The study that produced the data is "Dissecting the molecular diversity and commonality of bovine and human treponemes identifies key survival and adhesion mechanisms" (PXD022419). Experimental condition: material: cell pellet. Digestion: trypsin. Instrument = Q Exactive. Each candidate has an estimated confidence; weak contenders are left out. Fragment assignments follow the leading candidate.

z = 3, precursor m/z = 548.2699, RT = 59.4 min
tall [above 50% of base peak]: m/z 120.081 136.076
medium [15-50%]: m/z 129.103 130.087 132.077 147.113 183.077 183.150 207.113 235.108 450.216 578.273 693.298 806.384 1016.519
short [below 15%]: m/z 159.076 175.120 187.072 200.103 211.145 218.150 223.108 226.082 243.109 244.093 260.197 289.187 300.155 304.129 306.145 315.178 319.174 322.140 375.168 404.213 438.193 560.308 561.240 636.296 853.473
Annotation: y1 at 175.120, y3 at 319.174, y4 at 450.216, y5 at 578.273, y6 at 693.298, y7 at 806.384, y9 at 1016.519, b2 at 235.108, b3 at 306.145, y5-NH3 at 561.240, b4-H2O at 375.168, a2 at 207.113, internal-AS at 159.076, internal-PL-CO at 183.150, internal-PL at 211.145, internal-DQ at 244.093, internal-YAS-H2O at 304.129, internal-YAS at 322.140, Imm-Y at 136.076
Proposed peptide: AYASYAPLLDQMSGR - 99%
Modified residues: none
Monoisotopic mass: 1641.7821 Da
Mass error: +3.5 ppm
Cleavages seen: 9 of 14
Source protein: Restriction endonuclease type IV Mrr domain-containing protein (HMPREF9195_00396, A0AA87TFM8)
Position in protein: 75-89
Observed mass: 1641.788 Da